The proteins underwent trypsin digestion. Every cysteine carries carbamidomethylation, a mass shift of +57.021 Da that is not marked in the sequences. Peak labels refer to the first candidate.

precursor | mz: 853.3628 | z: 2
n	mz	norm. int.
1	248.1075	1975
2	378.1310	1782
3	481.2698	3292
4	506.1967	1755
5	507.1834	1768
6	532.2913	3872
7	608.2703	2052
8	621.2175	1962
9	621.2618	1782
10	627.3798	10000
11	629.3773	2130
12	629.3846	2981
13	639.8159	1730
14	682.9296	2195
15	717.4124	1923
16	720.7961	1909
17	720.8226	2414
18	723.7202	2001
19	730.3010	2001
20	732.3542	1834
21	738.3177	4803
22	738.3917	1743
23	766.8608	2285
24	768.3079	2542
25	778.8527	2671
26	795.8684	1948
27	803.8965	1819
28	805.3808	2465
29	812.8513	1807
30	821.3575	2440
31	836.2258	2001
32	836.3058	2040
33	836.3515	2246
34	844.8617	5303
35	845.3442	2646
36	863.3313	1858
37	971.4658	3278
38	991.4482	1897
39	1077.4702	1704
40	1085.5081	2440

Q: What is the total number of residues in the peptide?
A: Length: 13 residues.

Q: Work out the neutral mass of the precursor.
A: It is 1704.711 Da, since (m/z − 1.00728) × 2 gives that value.

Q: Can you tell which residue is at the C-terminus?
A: Arginine [R].

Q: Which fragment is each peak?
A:
378.1310: b3
506.1967: b4
621.2175: b5
627.3798: y5
738.3177: y11 2+
821.3575: precursor-CH4SO 2+
836.3058: b7
844.8617: precursor-NH3 2+
971.4658: y7
1085.5081: y8

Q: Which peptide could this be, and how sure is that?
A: {"TEM[+15.9949]QDNTY[+79.9663]PEILR": 0.95}